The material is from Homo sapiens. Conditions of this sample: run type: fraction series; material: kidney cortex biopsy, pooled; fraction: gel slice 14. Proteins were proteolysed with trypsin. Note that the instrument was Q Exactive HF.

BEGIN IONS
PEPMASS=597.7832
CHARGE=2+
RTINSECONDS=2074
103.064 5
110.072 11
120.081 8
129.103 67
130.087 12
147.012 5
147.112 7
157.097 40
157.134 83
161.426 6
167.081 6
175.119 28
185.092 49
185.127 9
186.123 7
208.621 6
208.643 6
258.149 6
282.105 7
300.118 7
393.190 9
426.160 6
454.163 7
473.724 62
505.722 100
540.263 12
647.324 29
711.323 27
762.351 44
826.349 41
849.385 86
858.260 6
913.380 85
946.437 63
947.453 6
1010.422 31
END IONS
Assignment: AIPSDGNFAM[Oxidation]R
ID confidence: 99%
Could also be: none
Modified residues: oxidation on M10 | Molecular formula: C50H79N15O17S | Share of listed intensity explained: 80% | Bond coverage: 7 of 10 | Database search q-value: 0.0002 | Protein's organism: Homo sapiens | Neutral mass: 1193.552 Da | Order taken from the database: A1-I2, G6-N7, A9-M10
Identified fragments: 175.119 is y1, 393.190 is y3, 540.263 is y4, 711.323 is y6, 826.349 is y7, 913.380 is y8, 505.722 is y9²⁺, 185.127 is b2, 647.324 is y6-CH4SO, 762.351 is y7-CH4SO, 849.385 is y8-CH4SO, 946.437 is y9-CH4SO, 473.724 is y9-CH4SO²⁺, 157.134 is a2, 157.097 is internal PS-CO, 167.081 is internal PS-H2O, 185.092 is internal PS, 282.105 is internal PSD-H2O, 300.118 is internal PSD, 120.081 is imm. F